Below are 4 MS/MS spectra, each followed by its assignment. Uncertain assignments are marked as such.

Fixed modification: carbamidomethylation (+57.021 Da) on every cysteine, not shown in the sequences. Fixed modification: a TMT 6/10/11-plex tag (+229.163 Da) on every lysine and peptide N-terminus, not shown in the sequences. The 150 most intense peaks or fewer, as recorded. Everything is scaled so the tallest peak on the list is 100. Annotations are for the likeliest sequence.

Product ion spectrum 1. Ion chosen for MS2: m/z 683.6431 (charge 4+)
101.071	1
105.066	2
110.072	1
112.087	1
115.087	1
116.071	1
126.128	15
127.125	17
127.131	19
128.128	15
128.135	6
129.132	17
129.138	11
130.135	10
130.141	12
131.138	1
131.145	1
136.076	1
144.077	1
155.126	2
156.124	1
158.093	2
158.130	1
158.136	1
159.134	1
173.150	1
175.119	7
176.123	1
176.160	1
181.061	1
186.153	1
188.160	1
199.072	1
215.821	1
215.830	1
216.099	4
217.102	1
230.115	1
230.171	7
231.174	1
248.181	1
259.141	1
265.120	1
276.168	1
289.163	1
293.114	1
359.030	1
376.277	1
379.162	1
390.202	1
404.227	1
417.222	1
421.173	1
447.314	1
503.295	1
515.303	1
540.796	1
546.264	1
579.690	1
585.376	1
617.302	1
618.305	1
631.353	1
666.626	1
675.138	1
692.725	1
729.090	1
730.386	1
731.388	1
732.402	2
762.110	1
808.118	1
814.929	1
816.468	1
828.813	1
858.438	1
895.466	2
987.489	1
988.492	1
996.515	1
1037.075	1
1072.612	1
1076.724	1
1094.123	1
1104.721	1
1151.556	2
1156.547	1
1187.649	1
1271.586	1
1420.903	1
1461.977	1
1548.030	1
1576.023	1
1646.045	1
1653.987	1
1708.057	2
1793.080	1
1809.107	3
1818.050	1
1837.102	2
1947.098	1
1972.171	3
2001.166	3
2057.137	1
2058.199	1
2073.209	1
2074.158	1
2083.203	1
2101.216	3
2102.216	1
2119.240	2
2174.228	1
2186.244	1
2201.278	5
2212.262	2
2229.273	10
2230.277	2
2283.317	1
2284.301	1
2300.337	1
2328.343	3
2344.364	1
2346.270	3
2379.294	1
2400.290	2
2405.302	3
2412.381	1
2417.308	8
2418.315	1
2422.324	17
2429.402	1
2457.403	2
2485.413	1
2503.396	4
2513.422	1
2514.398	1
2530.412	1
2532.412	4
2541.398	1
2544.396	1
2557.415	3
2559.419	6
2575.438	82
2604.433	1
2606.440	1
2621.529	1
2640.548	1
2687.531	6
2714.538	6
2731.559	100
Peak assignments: -
Peptide matches: unknown

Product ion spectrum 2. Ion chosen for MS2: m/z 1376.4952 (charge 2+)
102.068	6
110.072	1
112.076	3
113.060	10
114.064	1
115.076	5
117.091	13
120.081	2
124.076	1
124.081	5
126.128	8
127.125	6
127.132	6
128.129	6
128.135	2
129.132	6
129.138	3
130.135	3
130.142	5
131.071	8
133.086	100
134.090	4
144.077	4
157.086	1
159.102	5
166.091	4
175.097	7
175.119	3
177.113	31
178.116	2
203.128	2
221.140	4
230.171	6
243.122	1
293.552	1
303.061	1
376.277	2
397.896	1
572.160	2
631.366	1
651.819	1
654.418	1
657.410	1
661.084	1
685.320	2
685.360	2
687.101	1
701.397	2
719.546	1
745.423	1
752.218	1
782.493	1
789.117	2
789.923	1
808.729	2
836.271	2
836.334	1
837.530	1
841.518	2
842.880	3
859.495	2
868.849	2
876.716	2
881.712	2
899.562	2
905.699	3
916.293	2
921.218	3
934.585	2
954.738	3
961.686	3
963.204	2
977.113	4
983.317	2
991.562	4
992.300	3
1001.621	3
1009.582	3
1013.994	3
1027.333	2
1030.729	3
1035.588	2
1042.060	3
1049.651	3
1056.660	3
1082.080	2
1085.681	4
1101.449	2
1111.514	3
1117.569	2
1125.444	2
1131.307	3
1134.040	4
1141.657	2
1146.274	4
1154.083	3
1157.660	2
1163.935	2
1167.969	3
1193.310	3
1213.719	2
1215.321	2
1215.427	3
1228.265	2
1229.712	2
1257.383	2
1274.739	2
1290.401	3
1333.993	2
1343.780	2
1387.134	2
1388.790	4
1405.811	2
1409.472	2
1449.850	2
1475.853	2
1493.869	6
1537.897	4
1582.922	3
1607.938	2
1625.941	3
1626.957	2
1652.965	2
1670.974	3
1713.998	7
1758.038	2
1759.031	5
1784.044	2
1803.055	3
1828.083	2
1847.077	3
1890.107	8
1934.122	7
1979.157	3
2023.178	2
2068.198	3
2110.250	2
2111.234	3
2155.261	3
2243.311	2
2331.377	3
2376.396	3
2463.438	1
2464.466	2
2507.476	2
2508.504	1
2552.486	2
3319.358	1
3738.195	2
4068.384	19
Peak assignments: -
Peptide matches: no confident match

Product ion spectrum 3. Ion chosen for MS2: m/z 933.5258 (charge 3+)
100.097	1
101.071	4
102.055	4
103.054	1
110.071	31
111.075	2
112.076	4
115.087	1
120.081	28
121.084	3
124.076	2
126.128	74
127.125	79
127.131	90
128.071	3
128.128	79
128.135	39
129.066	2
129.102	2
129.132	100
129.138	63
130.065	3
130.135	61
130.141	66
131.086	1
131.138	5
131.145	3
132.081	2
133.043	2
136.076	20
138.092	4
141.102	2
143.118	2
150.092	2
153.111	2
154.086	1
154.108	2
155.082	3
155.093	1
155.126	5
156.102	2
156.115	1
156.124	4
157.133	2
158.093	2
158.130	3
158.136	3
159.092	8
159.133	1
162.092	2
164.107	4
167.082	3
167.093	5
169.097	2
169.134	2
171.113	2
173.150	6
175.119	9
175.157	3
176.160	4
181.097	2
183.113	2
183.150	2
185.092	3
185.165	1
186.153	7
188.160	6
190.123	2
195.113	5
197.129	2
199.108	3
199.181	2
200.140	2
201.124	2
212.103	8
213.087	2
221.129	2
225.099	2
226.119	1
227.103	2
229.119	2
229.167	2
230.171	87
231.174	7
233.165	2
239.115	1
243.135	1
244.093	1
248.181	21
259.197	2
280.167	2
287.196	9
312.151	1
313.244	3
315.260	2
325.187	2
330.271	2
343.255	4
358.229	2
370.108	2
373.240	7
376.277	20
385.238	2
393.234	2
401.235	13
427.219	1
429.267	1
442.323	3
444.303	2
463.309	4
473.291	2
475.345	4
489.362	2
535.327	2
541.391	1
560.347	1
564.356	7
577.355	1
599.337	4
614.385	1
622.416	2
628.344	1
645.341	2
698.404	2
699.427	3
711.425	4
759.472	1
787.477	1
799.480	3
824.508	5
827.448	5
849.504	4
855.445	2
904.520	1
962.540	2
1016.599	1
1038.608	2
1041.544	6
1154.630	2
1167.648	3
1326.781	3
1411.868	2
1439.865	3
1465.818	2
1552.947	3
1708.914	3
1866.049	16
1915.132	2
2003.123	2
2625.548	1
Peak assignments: -
Peptide matches: no confident match

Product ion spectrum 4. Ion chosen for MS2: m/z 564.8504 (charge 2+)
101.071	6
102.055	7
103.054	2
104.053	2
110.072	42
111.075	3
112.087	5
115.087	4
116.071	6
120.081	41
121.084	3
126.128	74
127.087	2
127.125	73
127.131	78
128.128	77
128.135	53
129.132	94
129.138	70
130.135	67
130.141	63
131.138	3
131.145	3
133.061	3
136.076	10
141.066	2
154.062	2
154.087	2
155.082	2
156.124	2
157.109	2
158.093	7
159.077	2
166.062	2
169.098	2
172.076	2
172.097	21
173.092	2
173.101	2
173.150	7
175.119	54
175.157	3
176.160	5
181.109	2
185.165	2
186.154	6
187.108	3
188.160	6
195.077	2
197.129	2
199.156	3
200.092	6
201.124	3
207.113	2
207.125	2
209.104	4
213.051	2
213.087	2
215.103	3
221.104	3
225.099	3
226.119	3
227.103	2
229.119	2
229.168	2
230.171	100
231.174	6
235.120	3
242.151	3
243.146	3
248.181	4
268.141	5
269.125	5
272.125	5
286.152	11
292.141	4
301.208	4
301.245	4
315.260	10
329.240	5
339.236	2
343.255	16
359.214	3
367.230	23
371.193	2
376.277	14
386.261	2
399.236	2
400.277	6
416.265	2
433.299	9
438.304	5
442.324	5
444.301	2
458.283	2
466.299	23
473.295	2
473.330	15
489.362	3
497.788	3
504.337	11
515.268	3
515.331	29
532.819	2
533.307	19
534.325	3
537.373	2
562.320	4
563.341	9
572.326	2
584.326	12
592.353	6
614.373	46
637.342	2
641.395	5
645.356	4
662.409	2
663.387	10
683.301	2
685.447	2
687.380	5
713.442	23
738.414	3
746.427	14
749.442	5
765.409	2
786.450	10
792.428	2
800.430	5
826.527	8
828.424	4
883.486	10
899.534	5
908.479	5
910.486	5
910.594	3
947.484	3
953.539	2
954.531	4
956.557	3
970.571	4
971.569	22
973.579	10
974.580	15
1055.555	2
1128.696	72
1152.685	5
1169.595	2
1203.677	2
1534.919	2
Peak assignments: 230.171 -> cleaved tag, 129.132 -> reporter, 127.131 -> reporter, 128.128 -> reporter, 126.128 -> reporter, 127.125 -> reporter, 1128.696 -> precursor, 129.138 -> reporter, 130.135 -> reporter, 130.141 -> reporter, 175.119 -> y1, 128.135 -> reporter, 614.373 -> b4, 515.331 -> y4, 713.442 -> b5, 343.255 -> b1, 286.152 -> y2-17, 786.450 -> y7, 315.260 -> a1, 826.527 -> b6, 158.093 -> y1-17, 101.071 -> Q immonium, 231.174 -> cleaved tag M+1, 442.324 -> b2, 687.380 -> y6, 112.087 -> R-17 immonium, 272.125 -> internal-VGD, 131.145 -> reporter, 131.138 -> reporter, 685.447 -> a5, 371.193 -> internal-VGDV, 399.236 -> y3-17, 157.109 -> y1-18, 416.265 -> y3
Peptide matches:
- LVGDVIQR	medium

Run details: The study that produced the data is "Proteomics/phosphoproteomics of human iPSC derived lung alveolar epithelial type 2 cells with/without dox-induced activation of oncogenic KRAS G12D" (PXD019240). Species sampled: Homo sapiens. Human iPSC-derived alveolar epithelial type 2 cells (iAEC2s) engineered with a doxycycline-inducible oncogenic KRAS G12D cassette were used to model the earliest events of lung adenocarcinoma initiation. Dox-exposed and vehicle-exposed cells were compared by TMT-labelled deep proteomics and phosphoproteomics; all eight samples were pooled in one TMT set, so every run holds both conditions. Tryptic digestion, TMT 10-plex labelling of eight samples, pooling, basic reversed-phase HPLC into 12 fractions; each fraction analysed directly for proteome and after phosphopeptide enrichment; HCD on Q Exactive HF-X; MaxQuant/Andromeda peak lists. Enzyme: trypsin. Spectrometer: Q Exactive HF-X. Processing: isotope clusters collapsed and converted to charge 1; other peaks left as measured.